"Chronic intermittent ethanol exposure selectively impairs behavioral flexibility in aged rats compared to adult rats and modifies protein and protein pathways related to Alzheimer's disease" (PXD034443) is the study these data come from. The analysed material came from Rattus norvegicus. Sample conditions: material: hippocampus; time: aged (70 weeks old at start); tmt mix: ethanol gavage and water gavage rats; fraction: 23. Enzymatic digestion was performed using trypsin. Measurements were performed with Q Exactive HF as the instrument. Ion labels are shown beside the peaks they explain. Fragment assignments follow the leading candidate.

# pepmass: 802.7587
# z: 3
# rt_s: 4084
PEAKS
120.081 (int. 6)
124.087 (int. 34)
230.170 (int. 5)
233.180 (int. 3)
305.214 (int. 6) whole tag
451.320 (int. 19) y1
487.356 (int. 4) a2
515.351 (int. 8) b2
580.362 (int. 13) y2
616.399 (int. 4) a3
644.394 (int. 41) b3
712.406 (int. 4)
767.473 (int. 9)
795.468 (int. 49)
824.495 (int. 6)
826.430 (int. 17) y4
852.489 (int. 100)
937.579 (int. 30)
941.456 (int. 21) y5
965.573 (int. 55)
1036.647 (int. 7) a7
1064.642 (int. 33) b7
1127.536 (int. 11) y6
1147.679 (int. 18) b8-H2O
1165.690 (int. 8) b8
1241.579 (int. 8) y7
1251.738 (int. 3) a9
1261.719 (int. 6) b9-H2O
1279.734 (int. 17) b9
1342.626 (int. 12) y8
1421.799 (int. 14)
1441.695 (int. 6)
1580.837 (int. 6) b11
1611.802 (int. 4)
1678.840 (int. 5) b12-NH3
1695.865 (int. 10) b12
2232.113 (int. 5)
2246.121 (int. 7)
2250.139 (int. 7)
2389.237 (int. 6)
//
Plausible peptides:
1. (tmtpro)-PIEHGIITNWDDMEK(tmtpro), 99%
Theoretical neutral mass: 2405.2546 Da | Bond coverage: 10 of 14 | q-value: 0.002 | Neutral mass: 2405.254 Da | Residues the ladder does not order: P1-I2, H4-I7